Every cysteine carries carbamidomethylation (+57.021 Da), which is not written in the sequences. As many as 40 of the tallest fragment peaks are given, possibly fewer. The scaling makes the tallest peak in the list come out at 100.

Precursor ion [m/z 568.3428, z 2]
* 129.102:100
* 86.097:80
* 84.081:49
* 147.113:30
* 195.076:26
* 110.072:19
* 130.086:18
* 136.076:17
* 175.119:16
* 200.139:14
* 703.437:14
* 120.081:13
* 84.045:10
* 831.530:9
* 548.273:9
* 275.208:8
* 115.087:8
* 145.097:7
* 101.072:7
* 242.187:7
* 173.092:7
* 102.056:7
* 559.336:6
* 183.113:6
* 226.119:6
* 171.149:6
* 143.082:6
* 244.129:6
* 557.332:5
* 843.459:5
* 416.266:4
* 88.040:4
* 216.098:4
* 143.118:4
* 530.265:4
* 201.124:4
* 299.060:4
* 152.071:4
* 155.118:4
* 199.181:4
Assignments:
- 147.113: y1
- 275.208: y2
- 703.437: y6
- 831.530: y7
- 416.266: y7++
- 548.273: b4
- 129.102: y1-H2O
- 130.086: y1-NH3
- 530.265: b4-H2O
- 843.459: b7-H2O
- 559.336: precursor-H2O++
- 84.081: immonium K-NH3
- 86.097: immonium L/I
- 88.040: immonium D
- 136.076: immonium Y
Matches:
* [Formyl]-YLKDVTLKK, 85%
Chemical formula: C53H90N12O15
Calculated mass: 1134.6649 Da
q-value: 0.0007

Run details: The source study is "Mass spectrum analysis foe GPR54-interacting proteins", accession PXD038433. Species of origin: Mus musculus. The study asks how the GPCR Gpr54, activated by kisspeptin-10 (Kp-10), controls Src kinase activity in osteoclasts. Gpr54 was immunoprecipitated from RAW264.7 macrophage lysates with or without 20 minutes of Kp-10 treatment, and co-precipitated proteins, especially phosphatases, were identified by label-free mass spectrometry. Sample details: strain: RAW264.7; material: macrophage cell line whole-cell lysate; time: 20 minutes; extract: anti-Gpr54 immunoprecipitation, on-bead tryptic digest. The protease used was trypsin. Acquisition: HCD on Q Exactive.